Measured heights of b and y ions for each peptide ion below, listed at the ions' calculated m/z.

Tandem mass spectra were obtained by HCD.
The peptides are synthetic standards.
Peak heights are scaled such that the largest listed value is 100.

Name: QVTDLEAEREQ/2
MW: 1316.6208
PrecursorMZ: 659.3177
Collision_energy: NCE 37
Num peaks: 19
147.076 6 y(1)
228.134 14 b(2)
276.119 2 y(2)
329.182 4 b(3)
381.175 5 y(6)^2+
432.220 22 y(3)
444.209 3 b(4)
557.293 1 b(5)
561.263 17 y(4)
586.283 2 b(10)^2+
632.300 72 y(5)
686.336 1 b(6)
761.342 72 y(6)
874.427 68 y(7)
989.453 35 y(8)
1042.516 1 b(9)
1090.501 100 y(9)
1171.559 1 b(10)
1189.570 7 y(10)

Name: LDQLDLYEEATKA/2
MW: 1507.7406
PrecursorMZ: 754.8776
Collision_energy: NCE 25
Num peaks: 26
218.150 24 y(2)
229.118 25 b(2)
319.198 17 y(3)
357.177 100 b(3)
390.235 20 y(4)
406.195 1 y(7)^2+
462.737 1 y(8)^2+
470.261 23 b(4)
519.277 19 y(5)
576.793 1 y(10)^2+
585.288 25 b(5)
640.822 24 y(11)^2+
648.320 31 y(6)
698.372 16 b(6)
710.354 3 b(12)^2+
811.383 55 y(7)
861.435 7 b(7)
924.467 31 y(8)
990.478 4 b(8)
1039.494 83 y(9)
1119.520 4 b(9)
1152.578 41 y(10)
1190.558 3 b(10)
1280.637 10 y(11)
1291.605 4 b(11)
1395.664 9 y(12)

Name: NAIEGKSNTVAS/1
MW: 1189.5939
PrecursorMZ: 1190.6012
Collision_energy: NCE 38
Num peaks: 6
186.087 100 b(2)
299.171 74 b(3)
428.214 8 b(4)
485.235 8 b(5)
613.330 9 b(6)
700.362 15 b(7)

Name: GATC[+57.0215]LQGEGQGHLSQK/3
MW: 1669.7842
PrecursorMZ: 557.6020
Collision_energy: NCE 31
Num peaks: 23
129.066 18 b(2)
147.113 24 y(1)
230.114 19 b(3)
275.171 7 y(2)
335.188 5 y(6)^2+
362.203 23 y(3)
390.144 8 b(4)
427.728 17 y(8)^2+
475.287 14 y(4)
492.249 9 y(9)^2+
503.228 16 b(5)
520.760 71 y(10)^2+
584.789 55 y(11)^2+
612.346 7 y(5)
641.331 100 y(12)^2+
669.368 31 y(6)
688.308 15 b(7)
721.346 53 y(13)^2+
771.870 21 y(14)^2+
854.448 17 y(8)
983.490 6 y(9)
1040.512 33 y(10)
1168.571 5 y(11)

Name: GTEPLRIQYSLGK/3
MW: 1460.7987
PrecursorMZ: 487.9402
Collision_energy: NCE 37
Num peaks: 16
147.113 39 y(1)
159.076 26 b(2)
204.134 100 y(2)
288.119 1 b(3)
317.218 24 y(3)
404.250 21 y(4)
482.782 10 y(8)^2+
539.324 15 y(9)^2+
567.314 15 y(5)
587.851 98 y(10)^2+
652.372 15 y(11)^2+
654.357 2 b(6)
695.372 3 y(6)
808.456 5 y(7)
964.557 3 y(8)
1077.641 4 y(9)

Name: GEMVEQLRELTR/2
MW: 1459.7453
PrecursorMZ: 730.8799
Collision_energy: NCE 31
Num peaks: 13
175.119 100 y(1)
187.071 23 b(2)
276.167 7 y(2)
318.112 37 b(3)
389.251 22 y(3)
417.180 8 b(4)
458.272 37 y(7)^2+
518.293 14 y(4)
637.848 75 y(10)^2+
702.369 18 y(11)^2+
1044.580 10 y(8)
1072.509 19 b(9)
1286.641 21 b(11)